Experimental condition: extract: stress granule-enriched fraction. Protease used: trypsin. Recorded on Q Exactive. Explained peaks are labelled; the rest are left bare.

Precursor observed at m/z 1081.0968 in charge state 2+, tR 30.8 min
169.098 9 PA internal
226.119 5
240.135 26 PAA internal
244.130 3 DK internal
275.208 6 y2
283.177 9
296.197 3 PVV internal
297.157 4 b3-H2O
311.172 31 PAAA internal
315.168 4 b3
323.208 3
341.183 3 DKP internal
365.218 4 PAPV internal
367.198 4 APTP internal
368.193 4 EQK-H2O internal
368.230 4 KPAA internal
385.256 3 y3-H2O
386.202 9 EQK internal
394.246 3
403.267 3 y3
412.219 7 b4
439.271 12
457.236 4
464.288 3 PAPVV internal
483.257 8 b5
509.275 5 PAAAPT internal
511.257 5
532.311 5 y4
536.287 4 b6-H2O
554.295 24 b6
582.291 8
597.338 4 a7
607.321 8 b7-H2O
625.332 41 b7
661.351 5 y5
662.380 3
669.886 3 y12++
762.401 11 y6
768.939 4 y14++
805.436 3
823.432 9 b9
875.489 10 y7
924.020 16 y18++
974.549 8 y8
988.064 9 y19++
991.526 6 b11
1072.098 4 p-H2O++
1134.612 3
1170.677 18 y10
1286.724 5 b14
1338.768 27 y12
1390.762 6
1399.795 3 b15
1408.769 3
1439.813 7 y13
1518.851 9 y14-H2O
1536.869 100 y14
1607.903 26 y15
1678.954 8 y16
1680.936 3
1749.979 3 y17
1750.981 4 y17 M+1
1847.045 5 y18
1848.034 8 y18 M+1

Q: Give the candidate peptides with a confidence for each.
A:
1. ADKPAAAPTPAPVVLTEEQKK (0.99)